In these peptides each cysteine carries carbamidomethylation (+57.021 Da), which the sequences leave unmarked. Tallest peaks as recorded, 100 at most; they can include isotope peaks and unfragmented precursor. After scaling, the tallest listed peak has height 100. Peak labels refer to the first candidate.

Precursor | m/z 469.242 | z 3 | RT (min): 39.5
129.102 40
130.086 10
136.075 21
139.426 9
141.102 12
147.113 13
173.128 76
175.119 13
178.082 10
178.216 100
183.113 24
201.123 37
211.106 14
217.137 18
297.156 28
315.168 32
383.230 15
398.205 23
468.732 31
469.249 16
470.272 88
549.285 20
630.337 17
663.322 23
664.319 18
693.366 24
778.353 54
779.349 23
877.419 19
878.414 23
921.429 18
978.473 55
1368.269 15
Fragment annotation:
129.10  y1-H2O
130.09  y1-NH3
147.11  y1
211.11  b2-NH3
297.16  b3-H2O
315.17  b3
549.29  y3
663.32  y4
778.35  y5
877.42  y6
978.47  y7
Hits: {"INSITVDNCK[+114.0429]K": "99%"}
Modified residues: a diglycine remnant of ubiquitin on K10 | Chemical formula: C57H100N18O21S | Theoretical neutral mass: 1404.7031 Da | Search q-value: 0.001 | Source protein: Adenylyl cyclase-associated protein 1 (CAP1, Q01518) | Taxon: Homo sapiens

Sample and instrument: Taxon: Homo sapiens. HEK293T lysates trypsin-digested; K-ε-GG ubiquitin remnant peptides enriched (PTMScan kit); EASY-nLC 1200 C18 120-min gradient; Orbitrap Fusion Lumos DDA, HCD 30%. Recorded for this sample: strain: HEK293T; material: cells; genotype: mysterin wild type overexpression; extract: K-ε-GG ubiquitin remnant peptide enrichment. Protein digestion was performed with trypsin. Data were collected with HCD fragmentation on Orbitrap Fusion Lumos.